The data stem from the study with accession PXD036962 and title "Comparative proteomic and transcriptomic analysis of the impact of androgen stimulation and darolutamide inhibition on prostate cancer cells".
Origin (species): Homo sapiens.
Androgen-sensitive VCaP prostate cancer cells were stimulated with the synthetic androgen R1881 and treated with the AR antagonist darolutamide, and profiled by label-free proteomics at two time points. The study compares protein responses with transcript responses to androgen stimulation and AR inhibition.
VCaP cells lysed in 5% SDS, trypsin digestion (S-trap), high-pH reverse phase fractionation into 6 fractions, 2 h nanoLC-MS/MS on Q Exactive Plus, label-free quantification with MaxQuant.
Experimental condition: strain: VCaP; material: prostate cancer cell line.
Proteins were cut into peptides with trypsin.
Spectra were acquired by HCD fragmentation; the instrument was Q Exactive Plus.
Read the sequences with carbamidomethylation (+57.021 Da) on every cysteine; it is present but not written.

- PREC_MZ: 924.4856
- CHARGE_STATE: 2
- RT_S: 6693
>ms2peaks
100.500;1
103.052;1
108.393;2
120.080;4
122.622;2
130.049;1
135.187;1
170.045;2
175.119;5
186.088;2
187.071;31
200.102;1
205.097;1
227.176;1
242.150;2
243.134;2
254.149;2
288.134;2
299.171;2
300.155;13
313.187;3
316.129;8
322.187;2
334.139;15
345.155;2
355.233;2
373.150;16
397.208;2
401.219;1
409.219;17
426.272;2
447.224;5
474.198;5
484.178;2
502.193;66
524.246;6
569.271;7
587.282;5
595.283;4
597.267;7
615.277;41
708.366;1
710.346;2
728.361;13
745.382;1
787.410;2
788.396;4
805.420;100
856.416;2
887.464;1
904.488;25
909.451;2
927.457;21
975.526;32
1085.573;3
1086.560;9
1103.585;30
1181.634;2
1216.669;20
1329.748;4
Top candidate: QGFGELLQAVPLADSFR
Match probability: 99%
Modified residues: none; Elemental formula: C84H130N22O25; Calculated mass: 1846.9577 Da; Intensity explained: 91%; Backbone bonds with an ion: 13 of 16; Protein: DNA repair nuclease/redox regulator APEX1 (APEX1, P27695); Residues: 238-254
Peak assignments:
m/z 120.08: Imm-F
m/z 175.12: y1+
m/z 186.09: b2+
m/z 187.07: int(GE)
m/z 200.10: int(QA)
m/z 205.10: int(GF)
m/z 227.18: int(LL)
m/z 242.15: int(LQ)
m/z 243.13: int(EL)
m/z 299.17: int(QAV)
m/z 300.16: int(GEL)
m/z 313.19: int(LQA)
m/z 316.13: b3-NH3+
m/z 322.19: y2+
m/z 334.14: int(FGE)
m/z 355.23: int(LLQ)
m/z 373.15: b4-NH3+
m/z 397.21: int(PLAD)
m/z 409.22: y3+
m/z 426.27: int(LLQA)
m/z 447.22: int(FGEL)
m/z 502.19: b5-NH3+
m/z 524.25: y4+
m/z 595.28: y5+
m/z 615.28: b6-NH3+
m/z 708.37: y6+
m/z 728.36: b7-NH3+
m/z 745.38: b7+
m/z 787.41: y7-H2O+
m/z 788.40: y7-NH3+
m/z 805.42: y7+
m/z 856.42: b8-NH3+
m/z 887.46: y8-NH3+
m/z 904.49: y8+
m/z 927.46: b9-NH3+
m/z 975.53: y9+
m/z 1085.57: y10-H2O+
m/z 1086.56: y10-NH3+
m/z 1103.59: y10+
m/z 1216.67: y11+
m/z 1329.75: y12+